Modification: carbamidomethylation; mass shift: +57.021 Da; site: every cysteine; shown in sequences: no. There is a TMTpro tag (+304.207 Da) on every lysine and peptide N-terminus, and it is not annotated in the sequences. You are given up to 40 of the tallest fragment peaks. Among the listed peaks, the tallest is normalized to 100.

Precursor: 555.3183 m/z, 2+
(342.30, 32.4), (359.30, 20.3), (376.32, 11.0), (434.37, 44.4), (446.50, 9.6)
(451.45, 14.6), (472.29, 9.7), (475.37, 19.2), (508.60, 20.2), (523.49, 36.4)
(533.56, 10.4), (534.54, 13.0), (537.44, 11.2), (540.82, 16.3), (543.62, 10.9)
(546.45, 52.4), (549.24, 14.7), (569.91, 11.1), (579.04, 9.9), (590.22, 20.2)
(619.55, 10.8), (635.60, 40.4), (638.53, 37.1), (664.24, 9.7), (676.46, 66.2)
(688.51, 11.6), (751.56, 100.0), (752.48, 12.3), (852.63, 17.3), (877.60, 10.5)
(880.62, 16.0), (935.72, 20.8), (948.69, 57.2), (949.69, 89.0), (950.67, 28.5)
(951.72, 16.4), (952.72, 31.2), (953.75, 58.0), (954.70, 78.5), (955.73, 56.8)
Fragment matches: 751.56 is b4, 676.46 is y6, 546.45 is precursor-H2O^2, 434.37 is b1, 638.53 is b3, 342.30 is y3-NH3, 935.72 is b6, 359.30 is y3, 752.48 is b4 13C, 619.55 is y5, 472.29 is y4
What it could be:
#1 EGFLPSR (95%)
Mods: only the fixed ones
Chemical formula: C44[13C]7H81N11[15N]2O14
Calculated mass: 1108.6201 Da
Share of listed intensity explained: 35%
Bonds covered: 5 of 6
Protein match: Sodium-coupled neutral amino acid transporter 5 (SLC38A5, Q8WUX1)
Position in protein: 24-30
Species: Homo sapiens
Order not fixed by the main ion series: P5-S6

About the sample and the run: Sample from Homo sapiens. Sample conditions: strain: Ramos; material: cells. The proteins had been digested by trypsin. Fragmentation | CID. Expect fragment mass errors of up to 0.5 m/z.